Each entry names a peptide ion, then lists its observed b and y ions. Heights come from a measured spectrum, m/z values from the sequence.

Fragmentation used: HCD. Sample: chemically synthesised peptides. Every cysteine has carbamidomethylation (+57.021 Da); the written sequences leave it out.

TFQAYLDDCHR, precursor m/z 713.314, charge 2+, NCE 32
-----
1049.447	100 [y8]
978.410	92 [y7]
815.346	75 [y6]
702.262	58 [y5]
587.235	43 [y4]
472.209	40 [y3]
1177.505	37 [y9]
377.182	30 [b3]
249.123	29 [b2]
175.119	22 [y1]
448.219	20 [b4]
312.178	8 [y2]
408.177	6 [y6^2]
489.709	5 [y7^2]
525.227	4 [y8^2]
662.791	4 [y10^2]
611.282	3 [b5]
-----

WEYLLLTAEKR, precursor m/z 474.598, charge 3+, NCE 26
-----
553.832	100 [y9^2]
618.353	77 [y10^2]
604.341	69 [y5]
472.300	32 [y8^2]
717.425	32 [y6]
503.294	30 [y4]
316.129	25 [b2]
415.758	24 [y7^2]
302.674	21 [y5^2]
830.509	20 [y7]
359.216	17 [y6^2]
303.214	14 [y2]
432.257	11 [y3]
479.193	7 [b3]
592.277	6 [b4]
705.361	6 [b5]
175.119	5 [y1]
252.150	5 [y4^2]
943.594	4 [y8]
152.111	2 [y2^2]
818.445	1 [b6]
-----

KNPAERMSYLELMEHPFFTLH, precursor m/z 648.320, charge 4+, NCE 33
-----
156.077	100 [y1]
761.398	20 [y6]
783.378	19 [y19^3]
381.203	15 [y6^2]
243.145	10 [b2]
269.161	10 [y2]
539.261	9 [b9^2]
595.803	7 [b10^2]
449.732	6 [y7^2]
517.277	6 [y4]
660.324	6 [b11^2]
716.866	6 [b12^2]
370.208	5 [y3]
821.393	5 [y20^3]
664.345	4 [y5]
1077.515	4 [b9]
636.316	3 [y10^2]
514.253	2 [y8^2]
579.774	2 [y9^2]
610.627	2 [b15^3]
700.837	2 [y11^2]
782.387	2 [b13^2]
846.908	2 [b14^2]
898.457	2 [y7]
915.437	2 [b15^2]
1027.500	2 [y8]
1190.599	2 [b10]
838.911	1 [y13^2]
-----

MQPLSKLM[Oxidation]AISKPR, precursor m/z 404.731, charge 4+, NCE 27
-----
452.939	100 [y12^3]
573.837	52 [y10^2]
630.379	36 [y11^2]
487.299	34 [y4]
260.106	18 [b2]
272.172	13 [y2]
671.420	9 [y6]
466.273	8 [y8^2]
600.383	7 [y5]
530.321	6 [y9^2]
175.119	5 [y1]
400.267	4 [y3]
409.731	4 [y7^2]
420.588	4 [y11^3]
818.455	3 [y7]
931.539	3 [y8]
244.153	2 [y4^2]
300.695	2 [y5^2]
136.589	1 [y2^2]
382.894	1 [y10^3]
-----

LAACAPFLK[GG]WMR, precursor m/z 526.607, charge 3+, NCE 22
-----
697.347	100 [y10^2]
732.866	51 [y11^2]
185.128	36 [b2]
546.295	23 [y7^2]
661.828	19 [y9^2]
492.239	18 [y3]
1091.582	17 [y7]
581.813	16 [y8^2]
734.377	14 [y4]
731.354	10 [b7]
424.234	9 [y5^2]
306.159	7 [y2]
367.692	6 [y4^2]
847.461	6 [y5]
1162.619	6 [y8]
175.119	4 [y1]
256.166	4 [b3]
994.529	4 [y6]
584.286	3 [b6]
-----

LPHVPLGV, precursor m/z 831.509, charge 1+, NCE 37
-----
348.203	100 [b3]
447.271	29 [b4]
385.245	25 [y4]
211.144	20 [b2]
288.192	5 [y3]
484.313	3 [y5]
544.324	2 [b5]
-----

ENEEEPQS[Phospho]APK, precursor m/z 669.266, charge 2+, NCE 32
-----
707.312	100 [y6]
244.166	64 [y2]
244.093	28 [b2]
373.135	19 [b3]
147.113	15 [y1]
836.355	13 [y7]
354.160	10 [y6^2]
-----

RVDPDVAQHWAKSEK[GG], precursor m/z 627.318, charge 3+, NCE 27
-----
881.448	100 [b8]
583.283	92 [b5]
862.442	79 [y6]
509.757	76 [b9^2]
371.204	70 [b3]
755.376	69 [y12^2]
676.362	63 [y5]
649.336	55 [y10^2]
500.254	52 [y7^2]
810.400	51 [b14^2]
261.156	48 [y1]
682.352	37 [b6]
602.797	35 [b10^2]
999.501	35 [y7]
753.389	34 [b7]
638.315	30 [b11^2]
702.363	21 [b12^2]
605.325	16 [y4]
477.230	14 [y3]
377.198	11 [b7^2]
1018.506	11 [b9]
745.879	10 [b13^2]
341.680	8 [b6^2]
599.802	8 [y9^2]
564.283	7 [y8^2]
1198.596	5 [y9]
-----

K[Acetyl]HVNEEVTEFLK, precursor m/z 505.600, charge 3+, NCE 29
-----
637.356	100 [y5]
779.368	63 [b6]
650.326	53 [b5]
736.424	51 [y6]
521.283	24 [b4]
308.172	23 [b2]
407.265	20 [y3]
536.308	20 [y4]
325.666	13 [b5^2]
260.197	12 [y2]
147.113	11 [y1]
390.188	9 [b6^2]
319.181	8 [y5^2]
865.467	8 [y7]
878.437	6 [b7]
261.145	5 [b4^2]
490.246	4 [b8^2]
368.716	3 [y6^2]
1108.552	1 [y9]
-----

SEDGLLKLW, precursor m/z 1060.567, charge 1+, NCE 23
-----
856.477	100 [b8]
743.393	22 [b7]
615.298	21 [b6]
446.276	18 [y3]
729.466	10 [y6]
502.214	9 [b5]
559.360	8 [y4]
844.493	5 [y7]
389.130	1 [b4]
-----

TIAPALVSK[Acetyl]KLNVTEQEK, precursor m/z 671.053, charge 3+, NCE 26
-----
899.009	100 [y16^2]
863.491	85 [y15^2]
215.139	28 [b2]
722.904	15 [y12^2]
779.446	13 [y13^2]
673.370	12 [y11^2]
814.965	11 [y14^2]
286.176	10 [b3]
847.416	4 [y7]
634.304	3 [y5]
960.500	3 [y8]
1345.732	3 [y11]
404.214	2 [y3]
629.854	2 [y10^2]
1088.595	2 [y9]
147.113	1 [y1]
533.257	1 [y4]
733.373	1 [y6]
955.552	1 [y17^2]
-----

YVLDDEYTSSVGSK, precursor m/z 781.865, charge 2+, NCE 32
-----
263.139	100 [b2]
1300.590	61 [y12]
1187.506	46 [y11]
665.346	42 [y7]
828.410	36 [y8]
564.299	32 [y6]
291.166	31 [y3]
1072.479	25 [y10]
477.267	23 [y5]
390.235	19 [y4]
957.452	17 [y9]
234.145	6 [y2]
147.113	5 [y1]
376.223	5 [b3]
491.250	4 [b4]
1399.659	4 [y13]
735.320	1 [b6]
-----

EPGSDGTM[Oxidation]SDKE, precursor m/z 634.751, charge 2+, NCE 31
-----
783.319	100 [y7]
898.346	70 [y8]
276.155	43 [y2]
478.214	41 [y4]
1042.399	34 [y10]
570.230	33 [y11^2]
625.250	25 [y5]
148.060	23 [y1]
726.297	19 [y6]
391.182	17 [y3]
521.703	12 [y10^2]
985.378	12 [y9]
493.193	8 [y9^2]
449.677	5 [y8^2]
-----

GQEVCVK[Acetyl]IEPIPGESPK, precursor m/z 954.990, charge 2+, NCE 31
-----
614.314	100 [y6]
824.451	34 [y8]
315.130	26 [b3]
953.494	20 [y9]
186.087	19 [b2]
1066.578	18 [y10]
1236.683	18 [y11]
331.198	10 [y3]
244.166	9 [y2]
1495.782	8 [y13]
1335.752	7 [y12]
414.198	6 [b4]
574.229	5 [b5]
673.297	4 [b6]
843.403	4 [b7]
517.262	3 [y5]
460.240	2 [y4]
727.398	2 [y7]
956.487	2 [b8]
147.113	1 [y1]
1085.530	1 [b9]
-----